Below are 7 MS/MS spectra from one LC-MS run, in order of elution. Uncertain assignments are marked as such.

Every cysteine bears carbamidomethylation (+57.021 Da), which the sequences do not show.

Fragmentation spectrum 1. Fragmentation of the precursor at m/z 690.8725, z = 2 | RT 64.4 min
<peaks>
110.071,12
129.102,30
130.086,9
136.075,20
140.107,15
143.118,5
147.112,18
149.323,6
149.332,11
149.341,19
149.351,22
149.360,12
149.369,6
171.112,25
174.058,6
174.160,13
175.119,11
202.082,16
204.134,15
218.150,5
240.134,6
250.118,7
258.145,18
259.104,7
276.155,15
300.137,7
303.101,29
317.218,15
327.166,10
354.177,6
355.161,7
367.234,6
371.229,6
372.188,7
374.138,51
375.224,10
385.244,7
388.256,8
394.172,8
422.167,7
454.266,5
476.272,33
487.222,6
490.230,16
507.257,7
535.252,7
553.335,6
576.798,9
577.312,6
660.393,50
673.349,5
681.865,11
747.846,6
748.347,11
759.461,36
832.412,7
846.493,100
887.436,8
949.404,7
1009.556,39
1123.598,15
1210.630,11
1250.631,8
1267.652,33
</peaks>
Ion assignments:
| m/z | ion |
|---|---|
| 147.112 | y1 +K |
| 276.155 | y2 +E |
| 375.224 | y3 +V |
| 476.272 | y4 +T |
| 660.393 | y5 +K[Propionyl] |
| 759.461 | y6 +V |
| 846.493 | y7 +S |
| 1009.556 | y8 +Y |
| 1123.598 | y9 +N |
| 1210.630 | y10 +S |
| 1267.652 | y11 +G |
| 171.112 | b2 +IG |
| 258.145 | b3 +S |
| 372.188 | b4 +N |
| 535.252 | b5 +Y |
| 129.102 | y1-H2O |
| 130.086 | y1-NH3 |
| 371.229 | y6-H2O++ |
| 1250.631 | y11-NH3 |
| 240.134 | b3-H2O |
| 354.177 | b4-H2O |
| 355.161 | b4-NH3 |
| 143.118 | a2 |
| 507.257 | a5 |
| 681.865 | precursor-H2O++ |
| 202.082 | int(SN) |
| 259.104 | int(GSN) |
| 367.234 | int(VK[Propionyl]T-H2O) |
| 385.244 | int(VK[Propionyl]T) |
| 422.167 | int(GSNY) |
| 136.075 | imm Y |
Proposed peptides:
- IGSNYSVK[Propionyl]TVEK (0.90)
PTMs: propionylation on K8
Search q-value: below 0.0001
Taxon: Homo sapiens
Measured neutral mass: 1379.730 Da
Order not fixed by the main ion series: none

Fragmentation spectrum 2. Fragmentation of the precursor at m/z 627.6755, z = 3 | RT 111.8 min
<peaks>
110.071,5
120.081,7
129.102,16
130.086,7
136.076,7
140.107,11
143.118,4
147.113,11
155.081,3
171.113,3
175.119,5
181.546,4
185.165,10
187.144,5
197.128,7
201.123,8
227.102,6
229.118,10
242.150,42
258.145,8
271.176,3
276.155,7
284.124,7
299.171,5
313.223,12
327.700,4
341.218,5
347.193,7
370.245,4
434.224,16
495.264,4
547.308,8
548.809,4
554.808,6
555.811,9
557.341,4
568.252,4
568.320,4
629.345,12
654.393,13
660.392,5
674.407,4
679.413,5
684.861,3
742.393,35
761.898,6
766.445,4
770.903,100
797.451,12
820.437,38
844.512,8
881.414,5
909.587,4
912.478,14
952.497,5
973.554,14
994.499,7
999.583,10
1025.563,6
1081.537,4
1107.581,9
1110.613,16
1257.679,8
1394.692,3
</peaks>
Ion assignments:
| m/z | ion |
|---|---|
| 147.113 | y1 +K |
| 276.155 | y2 +E |
| 347.193 | y3 +A |
| 434.224 | y4 +S |
| 547.308 | y5 +L |
| 660.392 | y6 +L |
| 844.512 | y7 +K[Propionyl] |
| 973.554 | y8 +E |
| 1110.613 | y9 +H |
| 555.811 | y9++ |
| 1257.679 | y10 +F |
| 629.345 | y10++ |
| 742.393 | y12++ +PE |
| 770.903 | y13++ +G |
| 820.437 | y14++ +V |
| 242.150 | b3 +AGL |
| 341.218 | b4 +V |
| 129.102 | y1-H2O |
| 130.086 | y1-NH3 |
| 258.145 | y2-H2O |
| 684.861 | y11-H2O++ |
| 761.898 | y13-H2O++ |
| 313.223 | a4 |
| 143.118 | int(GL-CO) |
| 155.081 | int(GP) |
| 171.113 | int(GL) |
| 201.123 | int(LS) |
| 227.102 | int(PE) |
| 284.124 | int(GPE) |
| 110.071 | imm H |
| 120.081 | imm F |
Proposed peptides:
- AGLVGPEFHEK[Propionyl]LLSAEK (0.90)
PTMs: propionylation on K11
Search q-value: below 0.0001
Taxon: Homo sapiens
Measured neutral mass: 1880.005 Da
Order not fixed by the main ion series: A1-L3, P6-E7

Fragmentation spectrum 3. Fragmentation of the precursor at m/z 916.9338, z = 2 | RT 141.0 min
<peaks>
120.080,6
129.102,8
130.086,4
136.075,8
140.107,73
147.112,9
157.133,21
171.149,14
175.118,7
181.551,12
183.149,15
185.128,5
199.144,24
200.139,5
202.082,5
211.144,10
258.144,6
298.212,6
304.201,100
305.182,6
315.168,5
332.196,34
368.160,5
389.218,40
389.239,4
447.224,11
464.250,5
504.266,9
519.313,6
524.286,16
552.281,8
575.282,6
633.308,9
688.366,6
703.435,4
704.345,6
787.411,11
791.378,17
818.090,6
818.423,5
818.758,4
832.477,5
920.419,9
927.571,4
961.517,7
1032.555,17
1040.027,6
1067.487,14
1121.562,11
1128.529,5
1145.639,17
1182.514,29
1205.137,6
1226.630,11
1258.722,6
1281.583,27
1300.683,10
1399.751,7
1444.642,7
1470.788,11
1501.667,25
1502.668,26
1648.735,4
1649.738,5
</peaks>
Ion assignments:
| m/z | ion |
|---|---|
| 147.112 | y1 +K |
| 389.239 | y3 +LE |
| 504.266 | y4 +D |
| 633.308 | y5 +E |
| 704.345 | y6 +A |
| 791.378 | y7 +S |
| 920.419 | y8 +E |
| 1067.487 | y9 +F |
| 1182.514 | y10 +D |
| 1281.583 | y11 +V |
| 1501.667 | y13 +GY |
| 1648.735 | y14 +F |
| 332.196 | b2 +K[Propionyl]F |
| 389.218 | b3 +G |
| 552.281 | b4 +Y |
| 129.102 | y1-H2O |
| 130.086 | y1-NH3 |
| 258.144 | y2-H2O |
| 315.168 | b2-NH3 |
| 157.133 | a1 |
| 304.201 | a2 |
| 524.286 | a4 |
| 368.160 | int(FGY) |
| 120.080 | imm F |
| 136.075 | imm Y |
| 1502.668 | y13 isotope |
| 1649.738 | y14 isotope |
Proposed peptides:
- K[Propionyl]FGYVDFESAEDLEK (0.90)
PTMs: propionylation on K1
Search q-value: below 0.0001
Taxon: Homo sapiens
Measured neutral mass: 1831.853 Da
Order not fixed by the main ion series: L13-E14

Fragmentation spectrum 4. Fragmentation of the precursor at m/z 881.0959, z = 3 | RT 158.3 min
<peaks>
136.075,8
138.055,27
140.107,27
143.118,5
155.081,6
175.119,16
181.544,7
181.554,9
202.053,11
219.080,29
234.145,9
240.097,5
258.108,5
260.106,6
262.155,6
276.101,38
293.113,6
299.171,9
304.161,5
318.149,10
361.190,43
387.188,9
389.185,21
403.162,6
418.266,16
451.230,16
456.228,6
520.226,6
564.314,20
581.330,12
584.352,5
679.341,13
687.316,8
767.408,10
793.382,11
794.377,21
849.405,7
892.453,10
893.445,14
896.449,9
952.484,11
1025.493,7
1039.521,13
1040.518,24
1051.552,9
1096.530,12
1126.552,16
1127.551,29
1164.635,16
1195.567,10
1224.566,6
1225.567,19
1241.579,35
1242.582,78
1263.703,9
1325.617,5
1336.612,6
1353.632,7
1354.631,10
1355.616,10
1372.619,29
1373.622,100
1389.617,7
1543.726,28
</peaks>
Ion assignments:
| m/z | ion |
|---|---|
| 234.145 | y2 +SK |
| 418.266 | y3 +K[Propionyl] |
| 581.330 | y4 +Y |
| 767.408 | y5 +W |
| 896.449 | y6 +E |
| 1025.493 | y7 +E |
| 1096.530 | y8 +A |
| 1225.567 | y9 +E |
| 1353.632 | y10 +Q |
| 1336.612 | y10-NH3 |
| 240.097 | b2-NH3 |
| 403.162 | b3-NH3 |
| 1195.567 | b19-H2O++ |
| 136.075 | imm Y |
| 1354.631 | y10 isotope |
Proposed peptides:
- QQYESVAAK[Propionyl]NLQEAEEWYK[Propionyl]SK (0.35)
Measured neutral mass: 2640.266 Da

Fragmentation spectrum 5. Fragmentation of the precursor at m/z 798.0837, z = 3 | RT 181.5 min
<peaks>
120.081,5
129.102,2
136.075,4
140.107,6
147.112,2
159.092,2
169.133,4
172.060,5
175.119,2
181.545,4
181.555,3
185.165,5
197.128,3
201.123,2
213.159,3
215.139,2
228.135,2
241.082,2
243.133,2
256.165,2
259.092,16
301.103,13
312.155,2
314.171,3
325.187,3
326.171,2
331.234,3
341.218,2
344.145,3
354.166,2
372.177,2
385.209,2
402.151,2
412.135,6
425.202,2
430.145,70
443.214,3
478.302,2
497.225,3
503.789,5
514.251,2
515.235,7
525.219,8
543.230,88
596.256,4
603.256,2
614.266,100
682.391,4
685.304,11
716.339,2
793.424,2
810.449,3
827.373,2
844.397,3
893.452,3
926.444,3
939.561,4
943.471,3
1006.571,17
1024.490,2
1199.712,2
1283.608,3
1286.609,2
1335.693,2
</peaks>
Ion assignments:
| m/z | ion |
|---|---|
| 147.112 | y1 +K |
| 331.234 | y2 +K[Propionyl] |
| 478.302 | y3 +F |
| 682.391 | y5 +GF |
| 810.449 | y6 +Q |
| 1006.571 | y8 +PV |
| 503.789 | y8++ |
| 1335.693 | y11 +DDV |
| 201.123 | b2 +LS |
| 603.256 | b5 +CQN |
| 716.339 | b6 +L |
| 844.397 | b8 +GA |
| 943.471 | b9 +V |
| 1286.609 | b12 +LDD |
| 129.102 | y1-H2O |
| 793.424 | y6-NH3 |
| 827.373 | b8-NH3 |
| 926.444 | b9-NH3 |
| 120.081 | imm F |
Proposed peptides:
- LSCQNLGAVLDDVPVQGFFK[Propionyl]K as its M+1 isotope (0.40)
Measured neutral mass: 2391.229 Da (M+1 peak)

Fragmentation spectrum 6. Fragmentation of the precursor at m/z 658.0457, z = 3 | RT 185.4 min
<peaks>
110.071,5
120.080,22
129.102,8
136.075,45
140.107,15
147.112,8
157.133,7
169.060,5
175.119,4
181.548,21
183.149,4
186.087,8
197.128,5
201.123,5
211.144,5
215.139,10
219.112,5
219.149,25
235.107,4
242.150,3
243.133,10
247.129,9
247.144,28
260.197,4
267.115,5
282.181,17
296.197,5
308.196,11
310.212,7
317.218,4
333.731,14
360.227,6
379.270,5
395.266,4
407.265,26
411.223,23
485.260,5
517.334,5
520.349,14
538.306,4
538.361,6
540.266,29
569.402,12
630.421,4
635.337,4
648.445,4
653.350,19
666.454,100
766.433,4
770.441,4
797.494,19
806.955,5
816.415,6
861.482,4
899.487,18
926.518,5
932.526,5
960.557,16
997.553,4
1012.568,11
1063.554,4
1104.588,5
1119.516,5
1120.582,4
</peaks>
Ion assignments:
| m/z | ion |
|---|---|
| 147.112 | y1 +K |
| 260.197 | y2 +I |
| 569.402 | y5 +PLV |
| 666.454 | y6 +P |
| 333.731 | y6++ |
| 797.494 | y7 +M |
| 960.557 | y8 +Y |
| 806.955 | y13++ |
| 538.306 | y13+++ |
| 247.144 | b2 +VF |
| 360.227 | b3 +L |
| 770.441 | b6 +PK[Propionyl]E |
| 899.487 | b7 +E |
| 1012.568 | b8 +L |
| 129.102 | y1-H2O |
| 219.149 | a2 |
| 183.149 | int(LP-CO) |
| 211.144 | int(LP) |
| 215.139 | int(EL-CO) |
| 243.133 | int(EL) |
| 282.181 | int(PK[Propionyl]) |
| 308.196 | int(PPL) |
| 310.212 | int(PLV) |
| 395.266 | int(LPK[Propionyl]) |
| 407.265 | int(PPLV) |
| 411.223 | int(PK[Propionyl]E) |
| 520.349 | int(PPLVI) |
| 540.266 | int(PK[Propionyl]EE) |
| 653.350 | int(PK[Propionyl]EEL) |
| 816.415 | int(PK[Propionyl]EELY) |
| 120.080 | imm F |
| 136.075 | imm Y |
Proposed peptides:
- VFLPK[Propionyl]EELYMPPLVIK (0.85)
PTMs: propionylation on K5
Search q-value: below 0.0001
Taxon: Homo sapiens
Measured neutral mass: 1971.115 Da
Order not fixed by the main ion series: V1-F2, P4-E6, P12-V14

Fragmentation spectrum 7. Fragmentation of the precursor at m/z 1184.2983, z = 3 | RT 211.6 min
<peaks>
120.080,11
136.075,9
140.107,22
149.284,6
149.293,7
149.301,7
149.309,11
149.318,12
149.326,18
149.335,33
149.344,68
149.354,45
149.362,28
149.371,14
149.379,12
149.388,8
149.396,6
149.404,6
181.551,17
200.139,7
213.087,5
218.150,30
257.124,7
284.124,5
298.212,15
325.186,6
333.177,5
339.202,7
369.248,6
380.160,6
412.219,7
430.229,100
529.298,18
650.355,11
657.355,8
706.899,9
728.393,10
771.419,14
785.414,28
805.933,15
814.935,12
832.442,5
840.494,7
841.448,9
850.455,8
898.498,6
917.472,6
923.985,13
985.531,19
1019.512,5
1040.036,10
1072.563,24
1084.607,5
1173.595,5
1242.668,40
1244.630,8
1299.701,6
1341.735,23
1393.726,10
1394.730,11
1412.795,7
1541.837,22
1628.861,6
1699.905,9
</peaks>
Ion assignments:
| m/z | ion |
|---|---|
| 218.150 | y2 +AK |
| 333.177 | y3 +D |
| 430.229 | y4 +P |
| 529.298 | y5 +V |
| 657.355 | y6 +Q |
| 728.393 | y7 +A |
| 785.414 | y8 +G |
| 898.498 | y9 +L |
| 985.531 | y10 +S |
| 1072.563 | y11 +S |
| 1242.668 | y13 +GL |
| 1341.735 | y14 +V |
| 298.212 | b2 +LK[Propionyl] |
| 369.248 | b3 +A |
| 840.494 | b7 |
| 1084.607 | b9 +PF |
| 1299.701 | b11 +TN |
| 650.355 | b11++ |
| 1412.795 | b12 +L |
| 706.899 | b12++ |
| 1541.837 | b13 +E |
| 771.419 | b13++ |
| 1628.861 | b14 +S |
| 814.935 | b14++ |
| 1699.905 | b15 +A |
| 850.455 | b15++ |
| 923.985 | b16++ +F |
| 200.139 | y2-H2O |
| 412.219 | y4-H2O |
| 805.933 | b14-H2O++ |
| 841.448 | b15-H2O++ |
| 1040.036 | b18-H2O++ |
| 213.087 | int(PD) |
| 257.124 | int(GAQ) |
| 284.124 | int(PDA) |
| 325.186 | int(QVP) |
| 120.080 | imm F |
| 136.075 | imm Y |
Proposed peptides:
- LK[Propionyl]ASLDRPFTNLESAFYSIVGLSSLGAQVPDAK (0.90)
PTMs: propionylation on K2
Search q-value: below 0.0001
Taxon: Homo sapiens
Measured neutral mass: 3549.873 Da
Order not fixed by the main ion series: L1-K2, S4-R7, P8-F9, T10-N11, Y17-I19, G21-L22, A32-K33

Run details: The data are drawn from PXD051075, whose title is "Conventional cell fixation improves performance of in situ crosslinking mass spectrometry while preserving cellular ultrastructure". The study's record names Escherichia coli and Homo sapiens. The sample: strain: A549; material: cells; treatment: 4% formaldehyde fixation; dose: 1 mM labeling reagent; time: 30 min labeling; medium: Ham's F-12K with 10% FBS. For digestion, trypsin was used. Recorded with HCD fragmentation (instrument: Orbitrap Eclipse).